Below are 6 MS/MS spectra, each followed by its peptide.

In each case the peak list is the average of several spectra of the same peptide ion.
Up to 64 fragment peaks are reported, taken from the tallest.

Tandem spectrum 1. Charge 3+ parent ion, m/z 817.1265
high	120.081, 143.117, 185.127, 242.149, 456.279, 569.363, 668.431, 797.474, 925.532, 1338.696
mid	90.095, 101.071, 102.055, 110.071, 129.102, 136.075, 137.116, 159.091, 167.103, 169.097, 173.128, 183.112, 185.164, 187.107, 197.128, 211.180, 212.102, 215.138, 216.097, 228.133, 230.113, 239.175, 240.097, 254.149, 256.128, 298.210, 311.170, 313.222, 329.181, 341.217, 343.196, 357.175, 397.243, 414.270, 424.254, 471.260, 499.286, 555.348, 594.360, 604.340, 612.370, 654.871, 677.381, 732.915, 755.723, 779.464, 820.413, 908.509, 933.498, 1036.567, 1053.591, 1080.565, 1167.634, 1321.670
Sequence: AVITGLGIVSSIGNNQQEVLASLR(+10.01)
Confidence: very strong, 99%
Explained intensity: 60% | Order not shown by the fragments: A1-L6, I8-I12, G13-N14, A21-S22
Ions assigned:
* 101.071 = immonium Q
* 102.055 = immonium E
* 143.117 = a2
* 169.097 = VS-H2O internal
* 185.127 = y1
* 187.107 = VS internal
* 197.128 = IT-H2O internal
* 215.138 = IT internal
* 228.133 = GLG internal
* 298.210 = y2
* 329.181 = TGLG internal
* 341.217 = GLGI internal
* 357.175 = QEV internal
* 424.254 = b5-H2O
* 456.279 = y4
* 555.348 = b6
* 569.363 = y5
* 594.360 = b7-H2O
* 612.370 = b7
* 668.431 = y6
* 779.464 = y7-H2O
* 797.474 = y7
* 908.509 = y8-NH3
* 925.532 = y8
* 1036.567 = y9-NH3
* 1053.591 = y9
* 1167.634 = y10
* 1321.670 = y12-NH3
* 1338.696 = y12

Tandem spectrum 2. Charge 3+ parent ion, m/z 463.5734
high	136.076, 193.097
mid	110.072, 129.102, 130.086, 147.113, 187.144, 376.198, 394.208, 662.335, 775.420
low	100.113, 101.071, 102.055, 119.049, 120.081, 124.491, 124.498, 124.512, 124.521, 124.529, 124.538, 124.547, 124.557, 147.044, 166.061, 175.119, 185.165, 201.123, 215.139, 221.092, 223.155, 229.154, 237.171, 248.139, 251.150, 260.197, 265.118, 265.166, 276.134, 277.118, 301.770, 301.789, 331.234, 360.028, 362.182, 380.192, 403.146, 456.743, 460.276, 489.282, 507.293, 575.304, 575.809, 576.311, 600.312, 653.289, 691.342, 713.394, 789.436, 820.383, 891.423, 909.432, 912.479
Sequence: GYEI(+14.02)HISDEALK
Confidence: very strong, 99%
Explained intensity: 76% | Order not shown by the fragments: G1-Y2, E3-I4
Ions assigned:
* 102.055 = immonium E
* 110.072 = immonium H
* 129.102 = y1-H2O
* 130.086 = y1-NH3
* 136.076 = immonium Y
* 147.113 = y1
* 193.097 = a2
* 201.123 = IS internal
* 221.092 = b2
* 223.155 = HI-CO internal
* 237.171 = I(+14.02)H-CO internal
* 251.150 = HI internal
* 260.197 = y2
* 265.166 = I(+14.02)H internal
* 331.234 = y3
* 376.198 = EI(+14.02)H-H2O internal
* 394.208 = EI(+14.02)H internal
* 403.146 = SDEA internal
* 456.743 = y8++
* 460.276 = y4
* 507.293 = EI(+14.02)HI internal
* 575.304 = y5
* 575.809 = y10-H2O++
* 576.311 = y10-H2O++ M+1
* 662.335 = y6
* 775.420 = y7
* 912.479 = y8

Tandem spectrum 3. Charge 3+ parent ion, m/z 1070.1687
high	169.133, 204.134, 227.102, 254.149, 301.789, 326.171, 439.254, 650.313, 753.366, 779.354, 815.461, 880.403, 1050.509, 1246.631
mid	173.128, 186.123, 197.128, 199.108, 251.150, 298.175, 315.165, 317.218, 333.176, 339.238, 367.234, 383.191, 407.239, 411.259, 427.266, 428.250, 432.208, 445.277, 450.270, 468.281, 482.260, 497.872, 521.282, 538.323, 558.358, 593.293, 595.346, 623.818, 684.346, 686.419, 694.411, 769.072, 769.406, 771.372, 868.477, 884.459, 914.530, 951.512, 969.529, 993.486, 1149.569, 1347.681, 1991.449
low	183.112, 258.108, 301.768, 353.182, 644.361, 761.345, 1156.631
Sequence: IHGVNYSISSAC(+57.02)ATSAH(+79.97)CIGNAVEQIQLGK
Confidence: strong, 90%
Explained intensity: 24% | Order not shown by the fragments: I1-H2, G3-V4, S9-I19, G20-A22, G29-K30
Ions assigned:
* 186.123 = y2-H2O
* 204.134 = y2
* 251.150 = b2
* 317.218 = y3
* 407.239 = b4
* 427.266 = y4-H2O
* 428.250 = y4-NH3
* 445.277 = y4
* 521.282 = b5
* 558.358 = y5
* 684.346 = b6
* 686.419 = y6
* 753.366 = b7-H2O
* 771.372 = b7
* 815.461 = y7
* 884.459 = b8
* 914.530 = y8
* 1156.631 = y11

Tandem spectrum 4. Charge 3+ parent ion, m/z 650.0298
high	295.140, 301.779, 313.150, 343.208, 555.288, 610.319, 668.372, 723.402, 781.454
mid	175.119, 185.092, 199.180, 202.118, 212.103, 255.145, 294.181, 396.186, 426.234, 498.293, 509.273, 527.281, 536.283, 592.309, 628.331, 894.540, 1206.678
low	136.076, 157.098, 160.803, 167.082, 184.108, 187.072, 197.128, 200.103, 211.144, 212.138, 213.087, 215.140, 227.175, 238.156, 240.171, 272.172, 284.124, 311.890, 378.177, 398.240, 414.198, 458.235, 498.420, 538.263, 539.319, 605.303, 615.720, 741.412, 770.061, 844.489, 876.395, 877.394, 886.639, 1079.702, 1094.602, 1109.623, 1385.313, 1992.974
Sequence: (+58.01)-PGTTITIPSQLLLPDAPR
Confidence: very strong, 99%
Explained intensity: 48% | Order not shown by the fragments: P1-G2, T3-I7, S9-Q10
Ions assigned:
* 175.119 = y1
* 185.092 = a2
* 213.087 = b2
* 255.145 = y2-NH3
* 272.172 = y2
* 284.124 = PDA internal
* 295.140 = PSQ-H2O internal
* 313.150 = PSQ internal
* 343.208 = y3
* 426.234 = IPSQ internal
* 458.235 = y4
* 538.263 = y5-NH3
* 539.319 = PSQLL internal
* 555.288 = y5
* 668.372 = y6
* 781.454 = y7
* 894.540 = y8
* 1109.623 = y10
* 1206.678 = y11

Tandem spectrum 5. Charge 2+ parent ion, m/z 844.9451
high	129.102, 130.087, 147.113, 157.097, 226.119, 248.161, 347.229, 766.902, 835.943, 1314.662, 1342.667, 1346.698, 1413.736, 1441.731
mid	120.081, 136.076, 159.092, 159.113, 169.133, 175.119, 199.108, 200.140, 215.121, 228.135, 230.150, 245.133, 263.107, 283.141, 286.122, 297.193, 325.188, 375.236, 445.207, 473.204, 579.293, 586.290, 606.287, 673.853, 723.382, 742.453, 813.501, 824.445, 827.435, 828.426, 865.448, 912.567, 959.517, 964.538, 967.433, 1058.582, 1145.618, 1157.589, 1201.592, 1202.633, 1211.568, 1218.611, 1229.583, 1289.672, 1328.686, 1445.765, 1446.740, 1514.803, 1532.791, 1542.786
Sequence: GVSVGSGSVIGYGSIVTK with a sodium ion in place of a proton (+21.982 Da); the site is not settled
Confidence: strong, 90%
Ions assigned:
* 129.102 = a2
* 136.076 = immonium Y
* 157.097 = b2
* 226.119 = b3-H2O
* 325.188 = b4-H2O
* 673.853 = y14++
* 723.382 = y15++
* 766.902 = y16++
* 828.426 = y8-H2O
* 835.943 = prec-H2O++
* 959.517 = y9
* 1058.582 = y10
* 1145.618 = y11
* 1202.633 = y12
* 1289.672 = y13
* 1328.686 = y14-H2O
* 1346.698 = y14
* 1445.765 = y15
* 1514.803 = y16-H2O
* 1532.791 = y16

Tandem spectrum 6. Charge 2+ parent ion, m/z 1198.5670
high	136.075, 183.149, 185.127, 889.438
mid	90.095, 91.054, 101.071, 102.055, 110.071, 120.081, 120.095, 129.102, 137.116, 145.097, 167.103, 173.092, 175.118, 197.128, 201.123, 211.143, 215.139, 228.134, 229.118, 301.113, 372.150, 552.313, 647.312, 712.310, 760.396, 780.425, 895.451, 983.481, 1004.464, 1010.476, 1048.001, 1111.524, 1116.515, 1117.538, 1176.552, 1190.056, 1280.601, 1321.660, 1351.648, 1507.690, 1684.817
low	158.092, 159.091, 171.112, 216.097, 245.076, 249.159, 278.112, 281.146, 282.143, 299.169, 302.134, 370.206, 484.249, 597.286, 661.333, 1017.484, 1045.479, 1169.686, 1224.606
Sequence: TAEER(+10.01)DGYIAYIDELYNANR(+10.01)
Confidence: very strong, 99%
Explained intensity: 54% | Order not shown by the fragments: T1-A2, G7-I9
Ions assigned:
* 102.055 = immonium E
* 136.075 = immonium Y
* 145.097 = a2
* 173.092 = b2
* 185.127 = y1
* 201.123 = ID-CO internal
* 229.118 = ID internal
* 245.076 = DE internal
* 278.112 = YN internal
* 282.143 = y2-NH3
* 299.169 = y2
* 302.134 = b3
* 370.206 = y3
* 484.249 = y4
* 597.286 = b5
* 647.312 = y5
* 712.310 = b6
* 760.396 = y6
* 889.438 = y7
* 983.481 = y16++
* 1004.464 = y8
* 1017.484 = a9
* 1045.479 = b9
* 1048.001 = y17++
* 1116.515 = b10
* 1117.538 = y9
* 1190.056 = prec-NH3++
* 1280.601 = y10
* 1351.648 = y11
* 1507.690 = b13
* 1684.817 = y14

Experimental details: The sample under study is from Escherichia coli. The fragmentation method was HCD.